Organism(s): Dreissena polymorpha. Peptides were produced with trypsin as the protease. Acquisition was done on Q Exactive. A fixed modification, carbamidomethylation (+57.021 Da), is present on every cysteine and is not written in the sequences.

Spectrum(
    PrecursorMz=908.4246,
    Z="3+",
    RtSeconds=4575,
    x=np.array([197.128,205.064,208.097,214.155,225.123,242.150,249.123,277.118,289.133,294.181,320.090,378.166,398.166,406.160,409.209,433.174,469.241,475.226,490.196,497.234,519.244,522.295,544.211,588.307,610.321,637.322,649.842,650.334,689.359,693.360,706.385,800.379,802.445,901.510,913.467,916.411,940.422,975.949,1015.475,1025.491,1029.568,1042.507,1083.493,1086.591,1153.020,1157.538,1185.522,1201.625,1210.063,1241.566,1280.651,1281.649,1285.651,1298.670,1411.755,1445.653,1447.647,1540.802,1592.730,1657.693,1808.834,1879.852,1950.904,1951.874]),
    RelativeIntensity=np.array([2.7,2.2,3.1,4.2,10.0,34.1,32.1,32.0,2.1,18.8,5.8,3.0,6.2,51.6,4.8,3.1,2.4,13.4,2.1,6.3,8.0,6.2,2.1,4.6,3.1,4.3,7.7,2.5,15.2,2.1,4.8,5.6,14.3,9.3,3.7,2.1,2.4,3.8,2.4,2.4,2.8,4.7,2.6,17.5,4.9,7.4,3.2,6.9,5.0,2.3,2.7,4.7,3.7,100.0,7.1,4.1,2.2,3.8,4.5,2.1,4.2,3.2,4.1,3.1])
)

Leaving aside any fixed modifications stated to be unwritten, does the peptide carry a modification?
Yes, namely oxidation on M5.

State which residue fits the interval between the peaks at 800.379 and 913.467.
Taking the difference yields 113.088, in agreement with leucine or isoleucine (L/I), residue mass 113.084.

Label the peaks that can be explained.
294.181 -> y2 +FK; 409.209 -> y3 +D; 522.295 -> y4 +L; 637.322 -> y5 +D; 800.379 -> y6 +Y; 913.467 -> y7 +L; 1042.507 -> y8 +E; 1157.538 -> y9 +D; 1285.651 -> y10 +K; 1445.653 -> y11 +C; 1592.730 -> y12 +F; 1808.834 -> y14 +SE; 1879.852 -> y15 +A; 940.422 -> y15++; 1950.904 -> y16 +A; 975.949 -> y16++; 1025.491 -> y17++ +V; 1241.566 -> y21++; 242.150 -> b2 +IQ; 225.123 -> b2-NH3; 610.321 -> b6-CH4SO; 214.155 -> a2; 320.090 -> internal GM(+15.99)D; 433.174 -> internal IGM(+15.99)D

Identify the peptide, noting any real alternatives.
* IQIGM(+15.99)DVAASEFCKDELYDLDFK: 0.99

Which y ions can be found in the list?
y2, y3, y4, y5, y6, y7, y8, y9, y10, y11, y12, y14, y15, y16, y17 and y21.

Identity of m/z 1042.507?
That's y8 at m/z 1042.507, in other words the last 8 residues (ELYDLDFK), charge 1+.